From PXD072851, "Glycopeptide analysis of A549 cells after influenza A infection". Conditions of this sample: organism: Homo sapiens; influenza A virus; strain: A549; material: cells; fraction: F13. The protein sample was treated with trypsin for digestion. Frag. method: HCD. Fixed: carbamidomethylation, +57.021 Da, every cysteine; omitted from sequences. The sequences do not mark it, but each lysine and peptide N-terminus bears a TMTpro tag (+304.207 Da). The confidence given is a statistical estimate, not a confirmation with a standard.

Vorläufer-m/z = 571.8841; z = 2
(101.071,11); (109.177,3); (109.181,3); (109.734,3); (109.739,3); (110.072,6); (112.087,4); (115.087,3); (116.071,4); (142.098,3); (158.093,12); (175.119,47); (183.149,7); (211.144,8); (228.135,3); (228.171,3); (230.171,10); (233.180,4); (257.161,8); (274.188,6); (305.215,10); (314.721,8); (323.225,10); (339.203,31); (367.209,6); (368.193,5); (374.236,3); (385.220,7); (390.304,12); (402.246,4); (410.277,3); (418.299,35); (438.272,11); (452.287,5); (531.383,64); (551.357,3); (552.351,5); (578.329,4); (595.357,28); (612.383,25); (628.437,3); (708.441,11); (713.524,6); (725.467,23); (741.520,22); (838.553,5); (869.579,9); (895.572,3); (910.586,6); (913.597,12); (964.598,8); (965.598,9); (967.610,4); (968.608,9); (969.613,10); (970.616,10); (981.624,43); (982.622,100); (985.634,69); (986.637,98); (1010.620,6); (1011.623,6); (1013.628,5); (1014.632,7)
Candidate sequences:
1. ILPLQVR (prob. 80%)
2. LLPLQVR (prob. 20%)
The I/L forms fit the peaks equally well.
Precursor neutral mass: 1141.754 Da
Assigned peaks for the leading candidate: y1 = 175.119 | y2 = 274.188 | y3 = 402.246 | y5 = 612.383 | y6 = 725.467 | b1 = 418.299 | b2 = 531.383 | b3 = 628.437 | b4 = 741.520 | b5 = 869.579 | y1-NH3 = 158.093 | y2-NH3 = 257.161 | y3-NH3 = 385.220 | y5-NH3 = 595.357 | y6-NH3 = 708.441 | a1 = 390.304 | a4 = 713.524 | internal PLQ = 339.203 | internal PLQV = 438.272 | internal LPLQ = 452.287 | Imm-Q = 101.071 | Imm-R-NH3 = 112.087 | whole tag = 305.215